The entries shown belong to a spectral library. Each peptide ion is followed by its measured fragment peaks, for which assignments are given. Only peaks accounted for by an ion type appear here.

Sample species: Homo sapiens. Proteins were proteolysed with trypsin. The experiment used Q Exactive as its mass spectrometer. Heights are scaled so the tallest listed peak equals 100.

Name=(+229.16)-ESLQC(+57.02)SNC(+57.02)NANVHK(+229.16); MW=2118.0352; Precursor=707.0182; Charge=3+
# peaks
• 101.071 = 4 <Q immonium>
• 110.072 = 20 <H immonium>
• 133.043 = 10 <C(cam) immonium>
• 230.170 = 100 <tag ion>
• 257.171 = 9 <y(2)^2>
• 331.217 = 16 <a(1)>
• 359.213 = 34 <b(1)>
• 376.276 = 56 <y(1)>
• 418.251 = 9 <a(2)>
• 446.245 = 17 <b(2)>
• 513.335 = 20 <y(2)>
• 531.333 = 8 <a(3)>
• 559.330 = 28 <b(3)>
• 612.402 = 5 <y(3)>
• 687.388 = 25 <b(4)>
• 819.424 = 8 <a(5)>
• 847.415 = 7 <b(5)>
Confidence in the match: 0.99

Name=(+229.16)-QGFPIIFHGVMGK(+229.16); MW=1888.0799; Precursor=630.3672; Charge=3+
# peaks
• 110.071 = 81 <H immonium>
• 120.081 = 34 <F immonium>
• 183.149 = 5 <internal-PI-28>
• 195.088 = 15 <internal-HG>
• 211.144 = 6 <internal-PI>
• 230.170 = 67 <tag ion>
• 257.139 = 7 <internal-FH-28>
• 285.135 = 13 <internal-FH>
• 294.156 = 6 <internal-HGV>
• 330.234 = 8 <a(1)>
• 342.156 = 8 <internal-FHG>
• 358.229 = 13 <b(1)>
• 376.275 = 14 <y(1)>
• 415.251 = 24 <b(2)>
• 429.247 = 7 <y(6)^2>
• 433.297 = 31 <y(2)>
• 534.324 = 31 <a(3)>
• 562.319 = 100 <b(3)>
• 659.370 = 21 <b(4)>
• 663.406 = 15 <y(4)>
• 720.426 = 74 <y(5)>
• 744.460 = 25 <a(5)>
• 772.455 = 76 <b(5)>
• 857.484 = 12 <y(6)>
• 885.538 = 33 <b(6)>
• 1004.554 = 7 <y(7)>
• 1032.608 = 20 <b(7)>
• 1226.688 = 4 <b(9)>
Confidence in the match: 0.99

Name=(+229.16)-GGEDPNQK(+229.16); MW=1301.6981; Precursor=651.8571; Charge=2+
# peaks
• 212.103 = 4 <internal-PN>
• 230.170 = 58 <tag ion>
• 259.197 = 4 <a(1)>
• 287.192 = 7 <b(1)>
• 316.218 = 3 <a(2)>
• 340.162 = 3 <internal-PNQ>
• 344.213 = 5 <b(2)>
• 376.276 = 15 <y(1)>
• 445.261 = 10 <a(3)>
• 473.256 = 15 <b(3)>
• 486.325 = 1 <y(2)-18>
• 504.335 = 9 <y(2)>
• 570.272 = 2 <b(4)-18>
• 588.283 = 100 <b(4)>
• 601.350 = 2 <y(3)-17>
• 618.377 = 6 <y(3)>
• 642.854 = 1 <precursor-18^2>
• 643.346 = 2 <precursor-17^2>
• 685.337 = 1 <b(5)>
• 697.420 = 2 <y(4)-18>
• 698.404 = 5 <y(4)-17>
• 715.430 = 59 <y(4)>
• 771.384 = 3 <a(6)>
• 799.377 = 7 <b(6)>
• 830.457 = 3 <y(5)>
• 899.441 = 3 <a(7)>
• 927.438 = 3 <b(7)>
• 1016.516 = 2 <y(7)>
Confidence in the match: 0.99

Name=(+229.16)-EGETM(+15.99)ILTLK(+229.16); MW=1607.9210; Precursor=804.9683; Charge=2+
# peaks
• 230.170 = 100 <tag ion>
• 359.212 = 20 <b(1)>
• 376.275 = 58 <y(1)>
• 416.235 = 7 <b(2)>
• 489.359 = 12 <y(2)>
• 545.275 = 18 <b(3)>
• 590.406 = 21 <y(3)>
• 646.321 = 9 <b(4)>
• 703.491 = 24 <y(4)>
• 729.362 = 21 <b(5)-64>
• 842.444 = 11 <b(6)-64>
Confidence in the match: 0.99

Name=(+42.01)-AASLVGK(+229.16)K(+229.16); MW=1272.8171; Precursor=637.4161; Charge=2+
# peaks
• 114.054 = 4 <b(1)>
• 157.097 = 5 <a(2)>
• 173.129 = 4 <internal-SL-28>
• 185.092 = 32 <b(2)>
• 201.123 = 3 <internal-SL>
• 230.170 = 100 <tag ion>
• 244.129 = 12 <a(3)>
• 254.114 = 71 <b(3)-18>
• 272.124 = 52 <b(3)>
• 357.214 = 3 <a(4)>
• 367.198 = 42 <b(4)-18>
• 376.276 = 43 <y(1)>
• 385.208 = 15 <b(4)>
• 415.287 = 8 <internal-GK(+229.16)>
• 484.277 = 4 <b(5)>
• 514.356 = 3 <internal-VGK(+229.16)>
• 733.532 = 8 <y(2)>
• 790.556 = 98 <y(3)>
• 870.562 = 11 <a(7)>
• 889.624 = 65 <y(4)>
• 898.557 = 16 <b(7)>
• 1002.707 = 26 <y(5)>
• 1089.741 = 34 <y(6)>
• 1160.777 = 21 <y(7)>
Confidence in the match: 0.99